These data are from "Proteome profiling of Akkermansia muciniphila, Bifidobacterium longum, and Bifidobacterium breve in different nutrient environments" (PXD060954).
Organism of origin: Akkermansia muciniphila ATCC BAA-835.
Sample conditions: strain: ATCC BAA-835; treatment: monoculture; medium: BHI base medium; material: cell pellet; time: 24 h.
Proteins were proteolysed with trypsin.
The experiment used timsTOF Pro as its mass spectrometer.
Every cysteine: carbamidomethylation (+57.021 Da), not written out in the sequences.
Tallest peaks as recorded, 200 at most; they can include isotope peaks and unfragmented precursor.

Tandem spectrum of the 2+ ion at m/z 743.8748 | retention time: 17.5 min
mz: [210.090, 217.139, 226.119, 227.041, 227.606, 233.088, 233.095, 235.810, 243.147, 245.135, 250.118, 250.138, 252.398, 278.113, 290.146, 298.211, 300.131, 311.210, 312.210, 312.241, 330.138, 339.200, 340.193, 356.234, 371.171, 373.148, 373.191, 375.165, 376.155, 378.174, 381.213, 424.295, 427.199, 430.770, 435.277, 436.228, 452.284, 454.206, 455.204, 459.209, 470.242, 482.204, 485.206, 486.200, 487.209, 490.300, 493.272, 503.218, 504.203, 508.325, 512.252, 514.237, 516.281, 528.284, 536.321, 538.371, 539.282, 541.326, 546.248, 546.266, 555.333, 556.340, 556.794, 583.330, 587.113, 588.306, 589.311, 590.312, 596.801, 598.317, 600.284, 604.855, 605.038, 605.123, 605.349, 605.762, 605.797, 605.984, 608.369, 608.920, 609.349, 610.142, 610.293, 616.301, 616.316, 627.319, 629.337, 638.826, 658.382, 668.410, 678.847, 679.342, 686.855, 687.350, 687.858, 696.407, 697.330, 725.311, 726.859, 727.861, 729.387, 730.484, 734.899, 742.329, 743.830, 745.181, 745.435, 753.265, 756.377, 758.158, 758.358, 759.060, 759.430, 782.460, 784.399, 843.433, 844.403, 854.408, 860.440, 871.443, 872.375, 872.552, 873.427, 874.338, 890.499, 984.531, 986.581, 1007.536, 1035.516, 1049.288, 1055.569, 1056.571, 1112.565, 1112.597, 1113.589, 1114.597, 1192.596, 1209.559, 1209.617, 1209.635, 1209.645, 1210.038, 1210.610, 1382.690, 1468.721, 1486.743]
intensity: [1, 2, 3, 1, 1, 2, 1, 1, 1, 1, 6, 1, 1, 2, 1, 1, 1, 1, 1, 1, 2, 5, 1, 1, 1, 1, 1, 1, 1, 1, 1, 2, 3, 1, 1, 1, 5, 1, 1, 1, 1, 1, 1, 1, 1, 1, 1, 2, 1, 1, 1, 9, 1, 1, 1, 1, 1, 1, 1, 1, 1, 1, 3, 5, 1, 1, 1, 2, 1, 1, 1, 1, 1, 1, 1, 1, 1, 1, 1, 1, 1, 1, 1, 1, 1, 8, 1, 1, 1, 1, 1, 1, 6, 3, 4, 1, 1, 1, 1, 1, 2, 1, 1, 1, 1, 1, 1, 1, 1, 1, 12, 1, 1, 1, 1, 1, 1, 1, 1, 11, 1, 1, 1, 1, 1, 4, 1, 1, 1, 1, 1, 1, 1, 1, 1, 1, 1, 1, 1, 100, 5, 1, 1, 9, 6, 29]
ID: NYPGAILMISHDR
P(correct): 99%
Other contenders: none close
Modified residues: none; Precursor error: -3.2 ppm; Backbone bonds with an ion: 11 of 12; Protein: ABC transporter related (Amuc_0996, B2UQT9); Observed mass: 1485.735 Da; Order taken from the database: D12-R13
Fragment assignments:
| m/z | ion |
|---|---|
| 1486.743 | prec |
| 758.358 | y6 |
| 871.443 | y7 |
| 514.237 | y4 |
| 627.319 | y5 |
| 250.118 | a2 |
| 686.855 | y12^2 |
| 583.330 | int(PGAILM) |
| 1209.645 | y11 |
| 339.200 | int(PGAI) |
| 452.284 | int(PGAIL) |
| 984.531 | y8 |
| 687.858 | y12^2+2i |
| 556.794 | y10^2 |
| 687.350 | y12^2+i |
| 427.199 | y3 |
| 226.119 | int(PGA) |
| 278.113 | b2 |
| 729.387 | b7 |
| 503.218 | b5 |
| 590.312 | b11-18^2 |
| 298.211 | int(AIL) |
| 528.284 | y9^2 |
| 610.293 | y5-17 |
| 290.146 | y2 |
| 485.206 | b5-18 |
| 486.200 | b5-17 |
| 854.408 | y7-17 |
| 616.301 | b6 |
| 1112.597 | y10 |
| 371.171 | y6-17^2 |
| 1055.569 | y9 |
| 596.801 | y11-17^2 |
| 860.440 | b8 |
| 375.165 | b3 |
| 1192.596 | y11-17 |
| 436.228 | y7^2 |